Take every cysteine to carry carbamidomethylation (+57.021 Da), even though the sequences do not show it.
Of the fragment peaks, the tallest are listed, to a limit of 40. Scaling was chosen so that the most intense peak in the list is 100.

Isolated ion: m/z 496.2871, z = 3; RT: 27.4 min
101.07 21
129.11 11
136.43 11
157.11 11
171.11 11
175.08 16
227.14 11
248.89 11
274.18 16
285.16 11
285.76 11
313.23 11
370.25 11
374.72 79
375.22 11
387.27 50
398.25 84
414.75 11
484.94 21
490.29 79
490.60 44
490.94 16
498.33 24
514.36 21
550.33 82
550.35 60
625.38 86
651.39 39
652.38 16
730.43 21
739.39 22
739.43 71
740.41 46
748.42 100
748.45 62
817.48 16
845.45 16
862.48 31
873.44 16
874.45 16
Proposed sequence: RQIVQNPTYIVR
Match probability: 99%
Runners-up: none
PTMs: none; Matched intensity: 67%; Bonds covered: 8 of 11; Neutral mass: 1485.839 Da; Cleavage: one end was not made by the enzyme; Residues the ladder does not order: R1-Q2, V4-Q5, V11-R12
Marked peaks: 101.07 is Q immonium; 157.11 is y1-H2O; 274.18 is y2; 285.16 is b2; 370.25 is a3; 374.72 is y6++; 387.27 is y3; 398.25 is b3; 490.29 is precursor-H2O+++; 490.60 is precursor-NH3+++; 490.94 is precursor-NH3+++ M+1; 550.33 is y4; 625.38 is b5; 651.39 is y5; 730.43 is y6-H2O; 739.43 is b6; 748.42 is y6; 845.45 is y7-NH3; 862.48 is y7

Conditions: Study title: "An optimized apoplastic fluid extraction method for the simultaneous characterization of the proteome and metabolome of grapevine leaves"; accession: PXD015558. The sample was prepared from Vitis vinifera. The study optimises a vacuum-infiltration-centrifugation method to extract apoplastic fluid from grapevine leaves for simultaneous proteome and metabolome profiling. Two cultivars, Trincadeira and Regent, were sampled from clonal plants. Proteins were fractionated by 1D gel and digested in-gel. Experimental condition: material: leaf apoplastic fluid; extract: apoplastic proteins, methanol/ammonium acetate precipitated, in-gel trypsin digest. The sample was digested using trypsin. Which instrument? TripleTOF 6600.